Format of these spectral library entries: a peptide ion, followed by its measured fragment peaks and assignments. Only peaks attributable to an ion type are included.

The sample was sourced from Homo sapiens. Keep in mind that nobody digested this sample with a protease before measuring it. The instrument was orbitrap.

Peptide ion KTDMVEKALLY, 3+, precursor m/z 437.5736
101.108 16 a1
102.056 34 E immonium
104.053 56 M immonium
136.075 999 Y immonium
182.081 761 y1
212.139 16 b2-H2O
230.150 29 b2
295.166 26 y2
313.223 34 int. KAL
327.167 22 b3-H2O
329.181 17 int. EKA
345.177 69 b3
348.121 36 int. TDM
360.157 46 int. MVE
426.307 65 int. KALL
442.265 36 int. EKAL
443.228 78 b8-H2O++
447.191 15 int. TDMV
458.206 15 b4-H2O
476.217 95 b4
499.769 13 b9-H2O++
547.291 51 a5
557.272 25 b5-H2O
575.285 114 b5
676.329 16 a6
704.328 107 b6
736.429 19 y6
832.421 113 b7
885.447 57 b8-H2O
903.458 153 b8
988.551 149 a9
1016.538 147 b9
Reliability: 0.99

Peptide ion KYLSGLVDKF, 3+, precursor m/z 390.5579
86.097 999 L/I immonium
101.108 12 a1
120.081 54 F immonium
136.076 738 Y immonium
143.117 62 int. GL-CO
166.086 16 y1
171.111 14 int. GL
244.129 212 int. DK
254.640 26 y4++
264.168 12 a2
274.155 25 b2-H2O
277.155 64 y2-NH3
292.165 15 b2
294.181 211 y2
343.195 28 int. VDK
371.228 15 int. LSGL
387.237 52 b3-H2O
405.249 31 b3
409.208 364 y3
474.269 56 b4-H2O
490.264 64 y4-H2O
508.277 274 y4
521.306 79 a5
531.292 132 b5-H2O
549.303 506 b5
634.391 55 a6
644.379 21 b6-H2O
662.388 137 b6
1169.654 192 prec
Reliability: 0.99

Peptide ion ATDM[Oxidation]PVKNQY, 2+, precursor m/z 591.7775
84.044 84 Q-NH3 immonium
84.082 126 K-NH3 immonium
87.056 96 N immonium
101.071 46 Q immonium
136.075 298 Y immonium
145.097 155 a2
155.081 153 b2-H2O
169.133 64 int. PV-CO
173.092 151 b2
182.081 254 y1
197.128 46 int. PV
243.109 111 int. NQ
263.069 245 int. DM[Oxidation]
270.108 271 b3-H2O
288.119 402 b3
292.129 125 y2-H2O
293.114 135 y2-NH3
325.223 172 int. PVK
364.117 121 int. TDM[Oxidation]
407.156 58 y3-NH3
417.144 128 b4-H2O
435.153 116 b4
439.267 96 int. PVKN
535.249 127 y4-NH3
552.276 341 y4
559.778 78 prec-CH4SO++
567.320 197 int. PVKNQ
731.370 348 y6-NH3
748.397 999 y6
895.425 78 y7
Reliability: 0.99